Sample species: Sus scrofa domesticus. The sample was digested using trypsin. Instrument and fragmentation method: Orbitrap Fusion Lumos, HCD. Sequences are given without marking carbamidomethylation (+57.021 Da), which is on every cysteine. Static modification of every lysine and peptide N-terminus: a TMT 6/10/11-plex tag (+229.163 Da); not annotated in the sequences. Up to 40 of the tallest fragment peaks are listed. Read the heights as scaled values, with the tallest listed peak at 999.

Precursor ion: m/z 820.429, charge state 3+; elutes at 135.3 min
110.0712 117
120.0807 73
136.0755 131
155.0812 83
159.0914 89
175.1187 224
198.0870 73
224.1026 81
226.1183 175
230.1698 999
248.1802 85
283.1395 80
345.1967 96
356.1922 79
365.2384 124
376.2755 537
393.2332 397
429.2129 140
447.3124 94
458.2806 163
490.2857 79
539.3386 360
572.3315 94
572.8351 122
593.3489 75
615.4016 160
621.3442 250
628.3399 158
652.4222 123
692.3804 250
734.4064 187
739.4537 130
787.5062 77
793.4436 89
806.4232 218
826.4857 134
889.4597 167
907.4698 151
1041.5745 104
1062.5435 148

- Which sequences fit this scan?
  1) YPPFSPSGPQMGSASSLYK (prob. 99%)

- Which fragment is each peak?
    120.08 imm(F)
  136.08 imm(Y)
  230.17 cleaved tag
  283.14 int(GPQ)
  365.24 a1
  376.28 y1
  393.23 b1
  429.21 int(PPFS)
  490.29 b2
  539.34 y2
  652.42 y3
  734.41 b4
  739.45 y4
  826.49 y5
  1041.57 y8
  1062.54 b8
Further peaks fit a co-eluting peptide: DLYANTVLSGGTTM(ox)YPGIADR [z=3] - y1 175.12, b2 458.28, b3 621.34, y6 628.34, b4 692.38, b5 806.42, b6 907.47